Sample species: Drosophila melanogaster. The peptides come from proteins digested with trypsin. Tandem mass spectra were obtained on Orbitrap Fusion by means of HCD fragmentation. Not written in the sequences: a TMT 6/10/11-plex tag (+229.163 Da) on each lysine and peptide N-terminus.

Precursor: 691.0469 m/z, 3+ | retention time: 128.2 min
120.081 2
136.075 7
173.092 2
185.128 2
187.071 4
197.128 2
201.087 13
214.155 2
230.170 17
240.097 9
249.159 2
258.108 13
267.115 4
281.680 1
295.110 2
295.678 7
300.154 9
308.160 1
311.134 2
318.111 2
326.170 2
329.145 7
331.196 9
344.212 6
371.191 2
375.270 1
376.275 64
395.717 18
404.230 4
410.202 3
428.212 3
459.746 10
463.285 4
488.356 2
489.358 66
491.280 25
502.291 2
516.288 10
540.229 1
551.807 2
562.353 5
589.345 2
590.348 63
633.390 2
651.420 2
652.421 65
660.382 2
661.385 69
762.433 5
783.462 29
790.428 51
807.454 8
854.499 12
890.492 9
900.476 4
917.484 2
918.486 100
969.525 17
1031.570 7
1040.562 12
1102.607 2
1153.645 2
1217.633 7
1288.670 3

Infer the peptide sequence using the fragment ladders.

For precursor m/z 691.0469 and charge 3+: neutral mass 2070.119 Da.

Stepping through the y ions from the C-terminus, beginning from water plus a proton (19.018):
y1 376.275: +357.257 = K(+229.16)
y2 489.358: +113.083 = L/I
y3 652.421: +163.063 = Y
y4 783.462: +131.041 = M
y5 854.499: +71.037 = A
y6 969.525: +115.026 = D
y7 1040.562: +71.037 = A
y8 1153.645: +113.083 = L/I
Spacing between the final y ion and MH+: 917.48 = a gap, left open

b ions read from the N-terminal end; the starting point is a proton (1.007):
b1 344.212: +343.205 = N with the terminal +229.16
b2 491.280: +147.068 = F
b3 590.348: +99.068 = V
b4 661.385: +71.037 = A
b5 790.428: +129.043 = E
b6 918.486: +128.058 = Q
b7 1031.570: +113.084 = L/I
b8 1102.607: +71.037 = A
b9 1217.633: +115.026 = D
b10 1288.670: +71.037 = A

Sequence matched: NFVAEQIADAMYLK (theoretical mass 2070.123 Da). The steps do not tell L from I, so the letters chosen there are not shown by the ladders.

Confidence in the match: 99%
Fragment matches:
m/z 376.275: y1
m/z 489.358: y2
m/z 652.421: y3
m/z 783.462: y4
m/z 854.499: y5
m/z 969.525: y6
m/z 1040.562: y7
m/z 1153.645: y8
m/z 344.212: b1
m/z 491.280: b2
m/z 590.348: b3
m/z 661.385: b4
m/z 790.428: b5
m/z 918.486: b6
m/z 1031.570: b7
m/z 1102.607: b8
m/z 1217.633: b9
m/z 1288.670: b10
m/z 900.476: b6-H2O
m/z 463.285: a2
m/z 562.353: a3
m/z 633.390: a4
m/z 762.433: a5
m/z 890.492: a6
m/z 173.092: internal AE-CO
m/z 185.128: internal IA
m/z 187.071: internal AD
m/z 201.087: internal AE
m/z 240.097: internal EQ-H2O
m/z 258.108: internal EQ
m/z 267.115: internal MY-CO
m/z 295.110: internal MY
m/z 300.154: internal VAE
m/z 311.134: internal AEQ-H2O
m/z 318.111: internal DAM
m/z 329.145: internal AEQ
m/z 371.191: internal EQI
m/z 428.212: internal VAEQ
m/z 120.081: Imm-F
m/z 136.075: Imm-Y
m/z 230.170: cleaved tag